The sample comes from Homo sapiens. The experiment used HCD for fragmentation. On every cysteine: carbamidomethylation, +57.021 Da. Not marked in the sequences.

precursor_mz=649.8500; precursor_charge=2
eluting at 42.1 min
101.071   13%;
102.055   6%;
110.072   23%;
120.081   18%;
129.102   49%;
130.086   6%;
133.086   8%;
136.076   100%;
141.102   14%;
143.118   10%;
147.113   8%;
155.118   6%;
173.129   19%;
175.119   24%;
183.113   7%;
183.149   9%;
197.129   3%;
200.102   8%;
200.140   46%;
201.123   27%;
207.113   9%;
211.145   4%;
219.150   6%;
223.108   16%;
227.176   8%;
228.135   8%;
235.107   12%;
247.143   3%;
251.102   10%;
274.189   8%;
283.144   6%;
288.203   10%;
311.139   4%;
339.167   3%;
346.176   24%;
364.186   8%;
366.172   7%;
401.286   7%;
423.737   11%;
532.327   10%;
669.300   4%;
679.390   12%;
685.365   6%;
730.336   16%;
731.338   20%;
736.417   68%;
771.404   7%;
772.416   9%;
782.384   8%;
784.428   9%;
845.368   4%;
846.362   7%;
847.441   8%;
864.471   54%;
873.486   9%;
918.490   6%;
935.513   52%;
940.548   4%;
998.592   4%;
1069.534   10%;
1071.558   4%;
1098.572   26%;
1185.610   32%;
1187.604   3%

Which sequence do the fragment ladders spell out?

Since the precursor at m/z 649.8500 has charge 2+, its neutral mass is 1297.685 Da.

y ladder as read from the C-terminus, with water plus a proton (19.018) as the base:
y1 175.119: +156.101 = R
y2 288.203: +113.084 = L/I
y3 401.286: +113.083 = L/I
y4 532.327: +131.041 = M
y5 679.390: +147.063 = F
y6 736.417: +57.027 = G
y7 864.471: +128.054 = Q
y8 935.513: +71.042 = A
y9 1098.572: +163.059 = Y
y10 1185.610: +87.038 = S
What remains between the final y ion and the whole peptide (MH+)? 113.08 = L/I

b ions, from the N-terminus, starting at a proton (1.007):
b2 201.123: +200.116 = a mass that would fit L/I + S, or T + V
b3 364.186: +163.063 = Y

The matching peptide is ISYAQGFMLLR; 1297.685 Da is its calculated mass. The steps do not tell L from I, so the letters chosen there are not shown by the ladders.

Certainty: 0.99
Peak labels: 175.119 -> y_1; 288.203 -> y_2; 401.286 -> y_3; 532.327 -> y_4; 679.390 -> y_5; 736.417 -> y_6; 864.471 -> y_7; 935.513 -> y_8; 1098.572 -> y_9; 1185.610 -> y_10; 201.123 -> b_2; 364.186 -> b_3; 847.441 -> y_7-NH3; 918.490 -> y_8-NH3; 183.113 -> b_2-H2O; 346.176 -> b_3-H2O; 173.129 -> a_2; 200.102 -> int. AQ; 207.113 -> int. YA-CO; 223.108 -> int. SY-CO; 227.176 -> int. LL; 235.107 -> int. YA; 251.102 -> int. SY; 101.071 -> Q immonium; 120.081 -> F immonium; 136.076 -> Y immonium